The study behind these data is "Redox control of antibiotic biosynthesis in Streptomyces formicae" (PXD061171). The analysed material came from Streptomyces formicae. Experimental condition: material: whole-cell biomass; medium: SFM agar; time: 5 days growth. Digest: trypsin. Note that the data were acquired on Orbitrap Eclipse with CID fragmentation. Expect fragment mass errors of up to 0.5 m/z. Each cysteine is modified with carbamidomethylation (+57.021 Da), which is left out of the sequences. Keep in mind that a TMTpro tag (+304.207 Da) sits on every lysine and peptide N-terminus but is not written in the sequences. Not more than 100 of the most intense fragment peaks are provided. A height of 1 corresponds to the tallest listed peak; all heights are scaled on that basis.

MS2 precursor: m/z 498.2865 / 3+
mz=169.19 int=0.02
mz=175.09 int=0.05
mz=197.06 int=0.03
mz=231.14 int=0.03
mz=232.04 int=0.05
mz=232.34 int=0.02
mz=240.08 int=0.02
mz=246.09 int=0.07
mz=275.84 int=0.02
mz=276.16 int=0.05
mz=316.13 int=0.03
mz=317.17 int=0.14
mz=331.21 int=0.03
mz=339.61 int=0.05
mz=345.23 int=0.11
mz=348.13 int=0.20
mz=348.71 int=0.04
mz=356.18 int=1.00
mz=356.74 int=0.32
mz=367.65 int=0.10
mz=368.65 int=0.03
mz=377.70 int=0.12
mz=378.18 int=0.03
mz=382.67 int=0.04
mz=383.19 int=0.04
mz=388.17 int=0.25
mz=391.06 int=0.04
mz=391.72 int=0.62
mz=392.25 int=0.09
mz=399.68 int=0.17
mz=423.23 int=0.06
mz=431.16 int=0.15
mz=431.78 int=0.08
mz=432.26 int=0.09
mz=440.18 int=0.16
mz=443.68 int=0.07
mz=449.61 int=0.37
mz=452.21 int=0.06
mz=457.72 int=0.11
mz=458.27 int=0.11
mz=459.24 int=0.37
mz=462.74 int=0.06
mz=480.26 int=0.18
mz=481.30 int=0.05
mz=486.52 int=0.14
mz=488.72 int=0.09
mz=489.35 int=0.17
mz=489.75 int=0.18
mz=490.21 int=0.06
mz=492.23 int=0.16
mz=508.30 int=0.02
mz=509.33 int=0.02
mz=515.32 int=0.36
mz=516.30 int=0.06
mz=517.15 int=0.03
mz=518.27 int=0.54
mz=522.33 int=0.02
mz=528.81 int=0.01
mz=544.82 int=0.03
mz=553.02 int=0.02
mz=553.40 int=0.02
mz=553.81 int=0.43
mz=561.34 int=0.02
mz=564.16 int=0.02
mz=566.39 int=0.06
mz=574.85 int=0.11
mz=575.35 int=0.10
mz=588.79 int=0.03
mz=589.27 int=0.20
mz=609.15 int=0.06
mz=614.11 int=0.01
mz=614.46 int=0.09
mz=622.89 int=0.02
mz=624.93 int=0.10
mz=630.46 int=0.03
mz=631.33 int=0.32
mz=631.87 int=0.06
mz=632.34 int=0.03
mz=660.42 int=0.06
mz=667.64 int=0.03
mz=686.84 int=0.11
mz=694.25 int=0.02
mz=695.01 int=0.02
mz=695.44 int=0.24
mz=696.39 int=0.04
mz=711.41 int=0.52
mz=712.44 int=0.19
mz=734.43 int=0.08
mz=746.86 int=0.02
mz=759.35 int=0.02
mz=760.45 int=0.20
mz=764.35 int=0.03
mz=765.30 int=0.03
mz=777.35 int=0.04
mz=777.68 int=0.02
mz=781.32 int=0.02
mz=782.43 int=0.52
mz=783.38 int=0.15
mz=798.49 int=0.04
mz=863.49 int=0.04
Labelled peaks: 175.09 [y1 +R] | 232.04 [y2 +G] | 345.23 [y3 +L] | 458.27 [y4 +L] | 515.32 [y5 +G] | 614.46 [y6 +V] | 711.41 [y7 +P] | 356.18 [y7++] | 798.49 [y8 +S] | 399.68 [y8++] | 452.21 [b1 +F] | 566.39 [b2 +N] | 695.44 [b3 +E] | 782.43 [b4 +S] | 489.75 [b6++ +PV] | 518.27 [b7++ +G] | 574.85 [b8++ +L] | 631.33 [b9++ +L] | 764.35 [b4-H2O] | 440.18 [b5++ or y4-H2O] | 516.30 [y5 isotope] | 696.39 [b3 isotope] | 712.44 [y7 isotope] | 783.38 [b4 isotope]
Best match: FNESPVGLLGR
Est. probability: 0.99
Not ruled out: none
Modifications: only the fixed ones
Share of listed intensity explained: 44%
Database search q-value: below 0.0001
Protein: TldE/PmbA family protein, Actinobacterial subgroup (KY5_1722, A0A291Q4N7)
Residues: 413-423